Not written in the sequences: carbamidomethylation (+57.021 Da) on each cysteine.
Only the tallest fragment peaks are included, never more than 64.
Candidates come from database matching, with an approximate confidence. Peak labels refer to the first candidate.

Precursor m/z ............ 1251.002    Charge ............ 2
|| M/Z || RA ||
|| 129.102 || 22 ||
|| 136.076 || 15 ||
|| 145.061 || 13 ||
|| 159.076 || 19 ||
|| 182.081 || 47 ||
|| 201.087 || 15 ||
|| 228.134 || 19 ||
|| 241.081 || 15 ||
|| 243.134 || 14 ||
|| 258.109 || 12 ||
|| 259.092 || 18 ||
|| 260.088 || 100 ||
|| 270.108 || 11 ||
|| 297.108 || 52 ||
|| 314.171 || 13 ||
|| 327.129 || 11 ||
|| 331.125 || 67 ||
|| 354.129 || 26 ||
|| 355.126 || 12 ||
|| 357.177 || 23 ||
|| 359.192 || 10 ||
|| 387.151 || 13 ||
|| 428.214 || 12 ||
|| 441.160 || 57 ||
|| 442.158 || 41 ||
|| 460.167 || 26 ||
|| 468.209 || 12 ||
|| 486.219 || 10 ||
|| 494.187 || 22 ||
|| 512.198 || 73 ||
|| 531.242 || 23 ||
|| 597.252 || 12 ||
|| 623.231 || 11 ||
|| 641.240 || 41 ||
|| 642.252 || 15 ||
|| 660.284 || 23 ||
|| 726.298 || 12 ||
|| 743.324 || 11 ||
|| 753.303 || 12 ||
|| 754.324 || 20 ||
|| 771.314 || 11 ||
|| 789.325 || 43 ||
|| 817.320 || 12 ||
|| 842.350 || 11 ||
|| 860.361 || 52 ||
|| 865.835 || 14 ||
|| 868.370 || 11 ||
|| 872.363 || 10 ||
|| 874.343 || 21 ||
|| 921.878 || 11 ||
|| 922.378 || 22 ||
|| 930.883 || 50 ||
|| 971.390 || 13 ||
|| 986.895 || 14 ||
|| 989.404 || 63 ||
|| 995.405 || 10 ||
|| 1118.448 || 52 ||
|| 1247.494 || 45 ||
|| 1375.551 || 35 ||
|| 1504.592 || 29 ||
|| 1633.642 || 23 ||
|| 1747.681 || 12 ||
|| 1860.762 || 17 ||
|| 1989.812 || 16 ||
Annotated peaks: 182.081 [y1 +Y], 297.108 [y2 +D], 354.129 [y3 +G], 441.160 [y4 +S], 512.198 [y5 +A], 641.240 [y6 +E], 754.324 [y7 +L], 868.370 [y8 +N], 359.192 [b3 +KTE], 531.242 [b5 +GD], 660.284 [b6 +E], 789.325 [b7 +E], 860.361 [b8 +A], 989.404 [b9 +E], 1118.448 [b10 +E], 1247.494 [b11 +E], 1375.551 [b12 +Q], 1504.592 [b13 +E], 1633.642 [b14 +E], 817.320 [b14++], 1747.681 [b15 +N], 874.343 [b15++], 1860.762 [b16 +L], 930.883 [b16++], 1989.812 [b17 +E], 995.405 [b17++], 494.187 [y5-H2O], 623.231 [y6-H2O], 771.314 [b7-H2O], 842.350 [b8-H2O], 971.390 [b9-H2O], 865.835 [b15-NH3++], 921.878 [b16-H2O++], 922.378 [b16-NH3++], 986.895 [b17-NH3++], 145.061 [int(SG)], 159.076 [int(AS)], 201.087 [int(EA)], 228.134 [int(NL)], 241.081 [int(EE-H2O)], 243.134 [int(LE)], 258.109 [int(EQ)], 259.092 [int(EE)], 260.088 [int(SGD)], 314.171 [int(LEA)], 331.125 [int(ASGD)], 357.177 [int(ENL)], 387.151 [int(EEQ)], 428.214 [int(NLEA)], 486.219 [int(EENL)], 136.076 [immonium Y]
Rank 1: KTEGDEEAEEEQEENLEASGDY
Estimated confidence: firm
Chemical formula: C100H149N25O50
Theoretical neutral mass: 2499.9885 Da
Explained intensity: 87%
Backbone bonds with an ion: 18 of 21
Protein: X-ray repair cross-complementing protein 6 (XRCC6, P12956)
Measured neutral mass: 2499.989 Da

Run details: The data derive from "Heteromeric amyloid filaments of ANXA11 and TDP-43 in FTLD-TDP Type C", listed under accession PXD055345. Organism: Homo sapiens. The sample: material: prefrontal cortex, sarkosyl-insoluble filament extract; clinical group: FTLD-TDP type C; extract: sarkosyl-insoluble, chymotrypsin digest; fraction: 5. Proteins were proteolysed with chymotrypsin. Spectra from Q Exactive Plus, fragmentation method HCD.